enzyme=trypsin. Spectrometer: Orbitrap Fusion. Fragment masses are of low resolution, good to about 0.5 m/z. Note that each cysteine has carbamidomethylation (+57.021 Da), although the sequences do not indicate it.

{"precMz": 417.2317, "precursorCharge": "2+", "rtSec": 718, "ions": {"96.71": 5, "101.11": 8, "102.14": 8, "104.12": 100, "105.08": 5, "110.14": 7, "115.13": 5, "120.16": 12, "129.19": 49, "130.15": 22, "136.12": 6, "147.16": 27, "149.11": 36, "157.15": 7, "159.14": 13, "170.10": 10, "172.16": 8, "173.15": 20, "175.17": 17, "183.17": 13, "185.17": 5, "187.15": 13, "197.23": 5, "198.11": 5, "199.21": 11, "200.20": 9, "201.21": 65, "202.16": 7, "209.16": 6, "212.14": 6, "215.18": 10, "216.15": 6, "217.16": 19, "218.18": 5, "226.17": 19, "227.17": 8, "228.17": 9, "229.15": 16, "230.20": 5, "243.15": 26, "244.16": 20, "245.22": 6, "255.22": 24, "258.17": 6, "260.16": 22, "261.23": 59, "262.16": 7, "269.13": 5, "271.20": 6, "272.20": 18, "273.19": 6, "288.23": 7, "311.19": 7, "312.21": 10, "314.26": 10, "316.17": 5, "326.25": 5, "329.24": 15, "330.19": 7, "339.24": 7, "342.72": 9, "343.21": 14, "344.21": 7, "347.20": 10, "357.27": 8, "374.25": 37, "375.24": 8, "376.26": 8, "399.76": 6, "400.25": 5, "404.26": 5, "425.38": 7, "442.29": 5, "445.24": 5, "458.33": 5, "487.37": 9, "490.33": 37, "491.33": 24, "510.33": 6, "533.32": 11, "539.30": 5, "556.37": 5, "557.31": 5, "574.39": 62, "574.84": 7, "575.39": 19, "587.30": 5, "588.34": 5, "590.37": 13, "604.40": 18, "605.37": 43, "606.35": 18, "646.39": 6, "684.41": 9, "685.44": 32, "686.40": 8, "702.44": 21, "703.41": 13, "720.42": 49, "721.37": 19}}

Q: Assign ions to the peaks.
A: y5 at 574.39; y2 at 261.23; y1-H2O at 129.19; y3 at 374.25; y6-NH3 at 685.44; y1 at 147.16; b2-NH3 or y2-H2O at 243.15; b2 at 260.16; y6 at 702.44; b3-H2O at 329.24; b3 at 347.20; y6-H2O at 684.41; y4 at 487.37; y3 isotope at 375.24; y6-NH3 isotope at 686.40; y3-NH3 at 357.27; b4-H2O at 442.29

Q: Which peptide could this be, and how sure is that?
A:
  MQSILNK: 99%

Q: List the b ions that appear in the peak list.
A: b2 and b3.

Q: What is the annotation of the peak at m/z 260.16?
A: The ion at m/z 260.16 is b2, corresponding to the first 2 residues (MQ), charge 1+.

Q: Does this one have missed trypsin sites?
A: No missed cleavages.

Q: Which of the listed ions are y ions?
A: y1, y2, y3, y4, y5 and y6.